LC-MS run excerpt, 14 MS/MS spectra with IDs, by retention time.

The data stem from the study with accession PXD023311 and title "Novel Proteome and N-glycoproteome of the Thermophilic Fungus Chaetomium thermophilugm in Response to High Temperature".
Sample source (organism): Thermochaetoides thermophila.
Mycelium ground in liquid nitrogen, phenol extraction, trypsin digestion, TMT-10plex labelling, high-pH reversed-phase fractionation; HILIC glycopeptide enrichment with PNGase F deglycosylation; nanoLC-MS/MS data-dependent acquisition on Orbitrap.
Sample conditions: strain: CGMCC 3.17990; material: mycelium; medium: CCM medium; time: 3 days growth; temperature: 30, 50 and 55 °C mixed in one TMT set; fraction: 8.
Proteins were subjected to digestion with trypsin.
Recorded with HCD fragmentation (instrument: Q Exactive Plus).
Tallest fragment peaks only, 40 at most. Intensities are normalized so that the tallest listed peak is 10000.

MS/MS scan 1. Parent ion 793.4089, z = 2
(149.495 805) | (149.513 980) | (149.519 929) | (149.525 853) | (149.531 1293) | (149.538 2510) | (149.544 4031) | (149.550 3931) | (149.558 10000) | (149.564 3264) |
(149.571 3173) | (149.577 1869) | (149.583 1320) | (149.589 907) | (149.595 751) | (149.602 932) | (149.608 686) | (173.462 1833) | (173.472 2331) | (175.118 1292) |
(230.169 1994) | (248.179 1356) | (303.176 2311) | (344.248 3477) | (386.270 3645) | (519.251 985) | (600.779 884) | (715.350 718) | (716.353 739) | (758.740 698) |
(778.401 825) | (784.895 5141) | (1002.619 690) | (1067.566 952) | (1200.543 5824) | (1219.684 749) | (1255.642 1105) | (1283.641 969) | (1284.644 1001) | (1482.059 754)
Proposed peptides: {"(tmt)-RPPSSSPESEQR": "90%"}
Interpreted peaks:
1200.54	y11
784.90	parent-17^2+
386.27	b1
303.18	y2
230.17	tag ion
175.12	y1
1255.64	a10
1284.64	b10 iso1
519.25	y4
1283.64	b10
1067.57	b8
600.78	y11^2+

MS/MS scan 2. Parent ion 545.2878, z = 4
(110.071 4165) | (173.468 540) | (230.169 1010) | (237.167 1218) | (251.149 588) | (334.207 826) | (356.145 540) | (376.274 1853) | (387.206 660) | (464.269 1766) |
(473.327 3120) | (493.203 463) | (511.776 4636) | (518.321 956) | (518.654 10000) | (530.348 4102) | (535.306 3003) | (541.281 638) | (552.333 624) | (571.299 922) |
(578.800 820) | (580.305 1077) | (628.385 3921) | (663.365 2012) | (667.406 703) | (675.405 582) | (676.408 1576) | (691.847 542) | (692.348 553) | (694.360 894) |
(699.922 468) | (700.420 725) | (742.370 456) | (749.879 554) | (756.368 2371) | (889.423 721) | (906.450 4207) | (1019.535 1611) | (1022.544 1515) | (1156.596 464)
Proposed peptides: {"(tmt)-SFAQQDIHPEEHGPK(tmt)": "99%"}
Interpreted peaks:
511.78	y7^2+
906.45	b6
110.07	Imm-H
530.35	y3
473.33	y2
535.31	b3
756.37	b11^2+
663.37	b4
376.27	y1
464.27	b2
1019.54	b7
1022.54	y7
237.17	y2^2+
580.31	y8^2+
230.17	tag ion
571.30	y8-18^2+
694.36	y10^2+
334.21	y4^2+
578.80	b8^2+
889.42	b6-17
667.41	y4
387.21	y8^3+
251.15	int IH
749.88	y11-17^2+
692.35	b10^2+ iso1
691.85	b10^2+
356.15	int PEE
1156.60	b8
493.20	int HPEE

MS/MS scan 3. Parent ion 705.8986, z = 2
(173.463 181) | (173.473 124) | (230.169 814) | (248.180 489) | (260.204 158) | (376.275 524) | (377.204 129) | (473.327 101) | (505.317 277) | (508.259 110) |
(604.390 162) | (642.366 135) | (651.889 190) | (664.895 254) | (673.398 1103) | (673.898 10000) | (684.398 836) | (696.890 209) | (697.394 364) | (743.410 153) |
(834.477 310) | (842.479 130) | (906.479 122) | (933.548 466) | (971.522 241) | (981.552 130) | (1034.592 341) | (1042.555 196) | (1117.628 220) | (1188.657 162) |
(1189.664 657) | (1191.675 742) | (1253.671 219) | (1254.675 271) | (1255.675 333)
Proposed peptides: {"(tmt)-M(ox)TVETVEK(tmt)": "90%"}
Interpreted peaks:
673.90	parent-64^2+
230.17	tag ion
376.28	y1
933.55	y6
1034.59	y7
834.48	y5
505.32	y2
971.52	b7-64
696.89	parent-18^2+
604.39	y3
743.41	b5-64
642.37	b4-64
842.48	b6-64
377.20	b1
906.48	b6

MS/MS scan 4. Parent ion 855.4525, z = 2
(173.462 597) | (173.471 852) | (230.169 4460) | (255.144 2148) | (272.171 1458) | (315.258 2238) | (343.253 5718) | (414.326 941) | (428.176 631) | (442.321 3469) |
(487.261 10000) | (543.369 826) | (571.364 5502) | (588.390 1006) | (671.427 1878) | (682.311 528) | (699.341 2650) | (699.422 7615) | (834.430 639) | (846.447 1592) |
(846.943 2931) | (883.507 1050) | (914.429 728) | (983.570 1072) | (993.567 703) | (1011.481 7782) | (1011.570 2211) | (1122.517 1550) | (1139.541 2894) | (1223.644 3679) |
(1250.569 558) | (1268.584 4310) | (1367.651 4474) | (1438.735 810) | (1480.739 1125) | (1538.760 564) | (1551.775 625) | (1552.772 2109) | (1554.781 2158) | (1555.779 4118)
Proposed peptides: {"(tmt)-LVEQPSQPDSQPR": "99%"}
Interpreted peaks:
487.26	y4
1011.48	y9
699.42	b4
343.25	b1
571.36	b3
1367.65	y12
230.17	tag ion
1268.58	y11
1223.64	b9
442.32	b2
846.94	parent-17^2+
1139.54	y10
699.34	y6
315.26	a1
1011.57	b7
255.14	y2-17
671.43	a4
846.45	parent-18^2+
1122.52	y10-17
272.17	y2
983.57	a7
883.51	b6
414.33	a2
543.37	a3
1438.74	b11
914.43	y8
428.18	int SQPD
1250.57	y11-18
682.31	y6-17

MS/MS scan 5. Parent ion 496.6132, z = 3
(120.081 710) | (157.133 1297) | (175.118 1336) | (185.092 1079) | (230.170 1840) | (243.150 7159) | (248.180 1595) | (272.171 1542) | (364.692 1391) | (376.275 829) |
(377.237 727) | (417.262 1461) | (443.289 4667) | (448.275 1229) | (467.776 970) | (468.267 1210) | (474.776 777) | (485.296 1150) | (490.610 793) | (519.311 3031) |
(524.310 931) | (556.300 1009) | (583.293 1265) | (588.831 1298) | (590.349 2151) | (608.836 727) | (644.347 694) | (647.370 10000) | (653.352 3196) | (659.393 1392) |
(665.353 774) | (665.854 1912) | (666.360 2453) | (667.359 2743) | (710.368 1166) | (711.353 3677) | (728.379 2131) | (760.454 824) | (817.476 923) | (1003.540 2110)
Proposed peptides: {"(tmt)-FAAAGIGADGRPR": "99%"}
Interpreted peaks:
647.37	b5
243.15	y4^2+
711.35	y7-17
653.35	y6-18
519.31	b3
590.35	b4
728.38	y7
1003.54	b9
230.17	tag ion
272.17	y2
364.69	y7^2+
175.12	y1
583.29	y5-17
448.28	b2
468.27	y4-17
710.37	y7-18
485.30	y4
556.30	y12^2+
817.48	b7
760.45	b6
490.61	parent-18^3+
377.24	b1
608.84	b11^2+
120.08	Imm-F

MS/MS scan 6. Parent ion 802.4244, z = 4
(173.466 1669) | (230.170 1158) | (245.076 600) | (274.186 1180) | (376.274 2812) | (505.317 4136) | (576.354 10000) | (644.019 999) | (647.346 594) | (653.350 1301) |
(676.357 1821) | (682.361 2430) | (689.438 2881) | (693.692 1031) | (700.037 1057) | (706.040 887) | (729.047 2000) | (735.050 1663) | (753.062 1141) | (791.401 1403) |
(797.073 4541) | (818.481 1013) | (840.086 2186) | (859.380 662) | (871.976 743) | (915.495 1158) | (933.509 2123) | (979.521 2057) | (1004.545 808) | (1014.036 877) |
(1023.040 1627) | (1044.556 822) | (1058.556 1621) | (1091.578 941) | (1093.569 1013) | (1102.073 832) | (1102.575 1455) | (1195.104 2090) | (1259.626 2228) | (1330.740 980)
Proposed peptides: {"(tmt)-ESLK(tmt)PRPSMEESQSASADEIAEK(tmt)": "99%"}
Interpreted peaks:
576.35	y3
797.07	b18^3+
505.32	y2
689.44	y4
376.27	y1
682.36	b14^3+
1259.63	b19^2+
840.09	b19^3+
933.51	y6
1195.10	b18^2+
979.52	b13^2+
735.05	b16^3+
1023.04	b14^2+
1058.56	b15^2+
1102.58	b16^2+ iso1
653.35	b13^3+
230.17	tag ion
915.50	b12^2+
818.48	y5
1093.57	b16-17^2+
1091.58	y8
706.04	b15^3+
1014.04	b14-18^2+
1102.07	b16^2+
1004.55	y7
871.98	b11^2+
245.08	int DE

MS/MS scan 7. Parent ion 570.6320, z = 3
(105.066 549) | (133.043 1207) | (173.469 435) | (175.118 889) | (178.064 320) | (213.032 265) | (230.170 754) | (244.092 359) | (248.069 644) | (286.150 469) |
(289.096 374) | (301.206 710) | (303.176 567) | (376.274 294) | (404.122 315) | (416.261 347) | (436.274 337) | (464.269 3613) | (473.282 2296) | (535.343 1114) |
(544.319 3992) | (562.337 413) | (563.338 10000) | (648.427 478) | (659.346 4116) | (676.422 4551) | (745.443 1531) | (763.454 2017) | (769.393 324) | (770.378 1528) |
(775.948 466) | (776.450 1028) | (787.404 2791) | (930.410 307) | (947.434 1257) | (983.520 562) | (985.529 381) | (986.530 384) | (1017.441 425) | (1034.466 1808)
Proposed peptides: {"(tmt)-AYVISC(cam)QDAGLQR": "99%"}
Interpreted peaks:
563.34	b3
676.42	b4
659.35	y6
544.32	y5
464.27	b2
787.40	y7
473.28	y4
763.45	b5
1034.47	y9
745.44	b5-18
770.38	y7-17
947.43	y8
133.04	Imm-C(cam)
535.34	a3
175.12	y1
230.17	tag ion
301.21	b1
248.07	int SC(cam)
303.18	y2
648.43	a4
286.15	y2-17
1017.44	y9-17
289.10	int C(cam)Q
244.09	int QD
416.26	y3
436.27	a2
769.39	y7-18
404.12	int C(cam)QD
930.41	y8-17

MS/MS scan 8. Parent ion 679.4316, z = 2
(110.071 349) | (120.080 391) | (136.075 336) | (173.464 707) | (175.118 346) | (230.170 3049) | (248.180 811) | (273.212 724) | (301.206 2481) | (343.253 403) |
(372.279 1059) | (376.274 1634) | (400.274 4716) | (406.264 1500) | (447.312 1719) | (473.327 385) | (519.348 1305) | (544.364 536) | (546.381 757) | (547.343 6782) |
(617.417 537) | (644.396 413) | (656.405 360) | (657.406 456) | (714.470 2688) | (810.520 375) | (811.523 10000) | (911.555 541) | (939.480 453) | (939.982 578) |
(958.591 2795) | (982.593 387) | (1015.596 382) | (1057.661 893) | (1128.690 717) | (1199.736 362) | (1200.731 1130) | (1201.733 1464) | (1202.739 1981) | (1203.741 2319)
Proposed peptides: {"(tmt)-AVFPPAVAK(tmt)": "99%"}
Interpreted peaks:
811.52	y6
547.34	b3
400.27	b2
230.17	tag ion
958.59	y7
714.47	y5
301.21	b1
447.31	y2
376.27	y1
406.26	y6^2+
519.35	a3
372.28	a2
1057.66	y8
546.38	y3
273.21	a1
911.56	b7
617.42	y4
644.40	b4
120.08	Imm-F
982.59	b8

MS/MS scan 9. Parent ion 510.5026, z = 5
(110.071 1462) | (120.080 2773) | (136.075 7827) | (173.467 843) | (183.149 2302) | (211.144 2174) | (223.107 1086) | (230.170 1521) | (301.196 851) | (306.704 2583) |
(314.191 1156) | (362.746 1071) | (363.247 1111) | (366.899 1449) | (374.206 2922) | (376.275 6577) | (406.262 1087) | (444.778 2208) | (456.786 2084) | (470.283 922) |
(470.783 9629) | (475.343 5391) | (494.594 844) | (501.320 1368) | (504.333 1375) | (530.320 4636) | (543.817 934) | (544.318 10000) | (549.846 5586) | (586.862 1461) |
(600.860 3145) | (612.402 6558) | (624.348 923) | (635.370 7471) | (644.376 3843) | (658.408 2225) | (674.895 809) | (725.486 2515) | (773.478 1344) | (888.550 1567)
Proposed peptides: {"(tmt)-K(tmt)HSEFISYPIYLHVK(tmt)": "99%"}
Interpreted peaks:
544.32	b5^2+
470.78	b4^2+
136.08	Imm-Y
635.37	b7-18^2+
376.28	y1
612.40	y3
549.85	y7^2+
475.34	y2
644.38	b7^2+
600.86	b6^2+
374.21	int YPI
120.08	Imm-F
306.70	y3^2+
725.49	y4
183.15	int PI-28
444.78	y5^2+
211.14	int PI
888.55	y5
230.17	tag ion
110.07	Imm-H
366.90	y7^3+
501.32	y6^2+
314.19	b4^3+
363.25	y4^2+
406.26	b3^2+
362.75	b2^2+
624.35	int PIYLH
674.90	y9^2+

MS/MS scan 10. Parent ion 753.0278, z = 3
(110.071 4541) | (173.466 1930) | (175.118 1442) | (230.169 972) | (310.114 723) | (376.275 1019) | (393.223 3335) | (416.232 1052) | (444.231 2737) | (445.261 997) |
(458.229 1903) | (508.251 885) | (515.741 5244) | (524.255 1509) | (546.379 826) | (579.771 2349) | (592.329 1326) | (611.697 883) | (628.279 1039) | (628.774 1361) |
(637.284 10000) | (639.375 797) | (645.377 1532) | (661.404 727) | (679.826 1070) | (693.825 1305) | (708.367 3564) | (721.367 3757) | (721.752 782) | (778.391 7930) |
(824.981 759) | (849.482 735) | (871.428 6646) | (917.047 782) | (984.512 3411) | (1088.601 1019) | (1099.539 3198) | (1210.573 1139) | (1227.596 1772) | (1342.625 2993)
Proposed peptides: {"(tmt)-NTFEGHDQDIYSLDFAR": "99%"}
Interpreted peaks:
637.28	b9^2+
778.39	b5
871.43	y7
515.74	b7^2+
110.07	Imm-H
721.37	b4
708.37	y6
984.51	y8
393.22	y3
1099.54	y9
1342.63	y11
579.77	b8^2+
458.23	b6^2+
1227.60	y10
175.12	y1
628.77	b9-17^2+
592.33	b3
693.83	b10^2+
1210.57	y10-17
628.28	b9-18^2+
445.26	b2
230.17	tag ion
508.25	y4
310.11	int GHD

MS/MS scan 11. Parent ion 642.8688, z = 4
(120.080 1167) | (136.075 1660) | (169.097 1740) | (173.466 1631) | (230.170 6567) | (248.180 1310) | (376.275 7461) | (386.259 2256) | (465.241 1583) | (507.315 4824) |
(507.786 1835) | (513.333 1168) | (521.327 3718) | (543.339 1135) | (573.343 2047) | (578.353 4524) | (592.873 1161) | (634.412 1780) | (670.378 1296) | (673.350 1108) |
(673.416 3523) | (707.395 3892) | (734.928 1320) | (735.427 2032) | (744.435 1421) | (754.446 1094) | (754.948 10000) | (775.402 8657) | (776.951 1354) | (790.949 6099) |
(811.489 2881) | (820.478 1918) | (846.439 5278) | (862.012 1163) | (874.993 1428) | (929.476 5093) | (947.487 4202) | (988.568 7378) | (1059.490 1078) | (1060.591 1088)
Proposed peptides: {"(tmt)-LTESDATLYK(tmt)PALEAMK(tmt)": "99%"}
Interpreted peaks:
754.95	y9^2+
775.40	b5
376.28	y1
988.57	y7
230.17	tag ion
790.95	b10^2+
846.44	b6
929.48	b7-18
507.32	y2
578.35	y3
947.49	b7
707.40	y4
521.33	int YK(tmt)
673.42	y8^2+
811.49	y10^2+
573.34	b3
820.48	y5
634.41	int LYK(tmt)
169.10	int PA
136.08	Imm-Y
874.99	b12^2+
862.01	y11^2+

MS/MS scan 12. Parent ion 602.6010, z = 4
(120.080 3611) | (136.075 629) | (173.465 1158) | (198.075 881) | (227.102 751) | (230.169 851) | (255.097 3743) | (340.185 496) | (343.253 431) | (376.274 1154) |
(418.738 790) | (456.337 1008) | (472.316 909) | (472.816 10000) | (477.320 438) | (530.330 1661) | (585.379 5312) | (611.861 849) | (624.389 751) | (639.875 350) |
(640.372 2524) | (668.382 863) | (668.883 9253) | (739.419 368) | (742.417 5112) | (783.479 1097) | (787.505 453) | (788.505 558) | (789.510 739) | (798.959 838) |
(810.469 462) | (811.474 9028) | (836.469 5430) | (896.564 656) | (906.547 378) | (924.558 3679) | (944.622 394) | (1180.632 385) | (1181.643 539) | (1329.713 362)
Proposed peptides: {"(tmt)-LIEPELFGGYDPNK(tmt)K(tmt)": "99%"}
Interpreted peaks:
472.82	y4^2+
668.88	y8^2+
811.47	b5
585.38	b3
742.42	y9^2+
924.56	b6
120.08	Imm-F
640.37	y7^2+
530.33	y5^2+
376.27	y1
783.48	a5
456.34	b2
230.17	tag ion
611.86	y6^2+
798.96	y10^2+
227.10	int EP
896.56	a6
136.08	Imm-Y
340.19	int IEP
343.25	b1
944.62	y4
906.55	b6-18

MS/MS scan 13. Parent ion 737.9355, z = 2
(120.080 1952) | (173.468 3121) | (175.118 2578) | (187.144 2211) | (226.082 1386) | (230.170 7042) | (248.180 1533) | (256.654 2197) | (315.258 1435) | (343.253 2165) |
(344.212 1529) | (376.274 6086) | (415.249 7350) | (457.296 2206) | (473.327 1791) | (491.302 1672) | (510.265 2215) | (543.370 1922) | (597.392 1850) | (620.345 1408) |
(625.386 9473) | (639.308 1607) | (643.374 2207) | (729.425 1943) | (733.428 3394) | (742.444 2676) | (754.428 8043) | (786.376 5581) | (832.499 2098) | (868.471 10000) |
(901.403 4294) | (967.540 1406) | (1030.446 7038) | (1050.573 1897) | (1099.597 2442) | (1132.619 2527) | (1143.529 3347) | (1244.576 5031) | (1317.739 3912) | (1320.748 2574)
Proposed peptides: {"(tmt)-LNWVLEDK(tmt)": "99%"}
Interpreted peaks:
230.17	tag ion
376.27	y1
733.43	y4
742.44	b4
1132.62	y7
1099.60	b7
643.37	b3
457.30	b2
343.25	b1
832.50	y5
729.43	parent-17^2+
491.30	y2
315.26	a1
620.35	y3
967.54	b6-17
Apparently also in the isolation window: (tmt)-NAPIENVTIEDFEATYR (3+), giving y1 175.12, b2 415.25, y4 510.27, b4 625.39, y5 639.31, b5 754.43, y6 786.38, b6 868.47, y7 901.40, y8 1030.45, y9 1143.53, y10 1244.58

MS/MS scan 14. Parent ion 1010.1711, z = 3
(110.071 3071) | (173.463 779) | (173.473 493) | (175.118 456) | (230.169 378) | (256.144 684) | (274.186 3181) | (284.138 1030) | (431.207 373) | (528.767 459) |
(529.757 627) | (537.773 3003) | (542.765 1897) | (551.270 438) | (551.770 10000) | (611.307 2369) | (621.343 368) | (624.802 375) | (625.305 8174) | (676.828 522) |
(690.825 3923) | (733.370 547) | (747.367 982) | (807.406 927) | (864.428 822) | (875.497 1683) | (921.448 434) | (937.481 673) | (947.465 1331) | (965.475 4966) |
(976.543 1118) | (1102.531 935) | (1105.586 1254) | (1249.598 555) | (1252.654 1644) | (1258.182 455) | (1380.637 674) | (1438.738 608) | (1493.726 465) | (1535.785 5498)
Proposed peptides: {"(tmt)-DIYGEGTHFMIPWFETPIIYDVR": "99%"}
Interpreted peaks:
551.77	b8^2+
625.31	b9^2+
1535.79	y12
965.48	b7
690.83	b10^2+
274.19	y2
110.07	Imm-H
542.77	b8-18^2+
875.50	y7
1252.65	y10
947.47	b7-18
1105.59	y9
976.54	y8
284.14	int PW
747.37	b11^2+
1102.53	b8
807.41	b5
864.43	b6
256.14	int PW-28
1380.64	b10
937.48	a7
1438.74	y11
1249.60	b9
1493.73	b11
175.12	y1
230.17	tag ion
431.21	int PWF
621.34	b3